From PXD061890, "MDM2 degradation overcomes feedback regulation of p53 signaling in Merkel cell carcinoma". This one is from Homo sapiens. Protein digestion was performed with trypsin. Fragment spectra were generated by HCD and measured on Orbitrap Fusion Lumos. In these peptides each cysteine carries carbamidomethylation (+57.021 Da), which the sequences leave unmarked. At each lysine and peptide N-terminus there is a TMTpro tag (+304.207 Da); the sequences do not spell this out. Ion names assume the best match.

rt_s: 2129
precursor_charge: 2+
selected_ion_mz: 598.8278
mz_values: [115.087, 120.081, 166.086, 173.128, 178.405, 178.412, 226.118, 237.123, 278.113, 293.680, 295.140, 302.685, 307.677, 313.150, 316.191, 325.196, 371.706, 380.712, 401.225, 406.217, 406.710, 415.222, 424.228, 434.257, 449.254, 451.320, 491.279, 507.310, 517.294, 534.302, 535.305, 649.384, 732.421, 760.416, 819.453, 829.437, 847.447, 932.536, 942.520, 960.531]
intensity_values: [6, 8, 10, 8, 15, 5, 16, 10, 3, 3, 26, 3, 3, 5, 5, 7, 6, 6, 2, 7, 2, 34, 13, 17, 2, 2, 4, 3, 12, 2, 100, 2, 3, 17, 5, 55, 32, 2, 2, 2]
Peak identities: 166.086 y1 +F, 237.123 y2 +A, 434.257 b1 +E, 535.305 b2 +T, 760.416 b4 +PQ, 847.447 b5 +S, 960.531 b6 +L, 517.294 b2-H2O, 829.437 b5-H2O, 942.520 b6-H2O, 507.310 a2, 732.421 a4, 819.453 a5, 932.536 a6, 226.118 internal-PQ, 295.140 internal-PQS-H2O, 313.150 internal-PQS, 120.081 immonium F
Peptide candidates:
- ETPQSLAF [secure]
Mass error: +0.1 ppm
Share of listed intensity explained: 70%
Cleavages seen: 6 of 7
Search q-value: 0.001
Species: Homo sapiens
Peptide ends: one end was not made by the enzyme
Residues whose order the peaks leave open: P3-Q4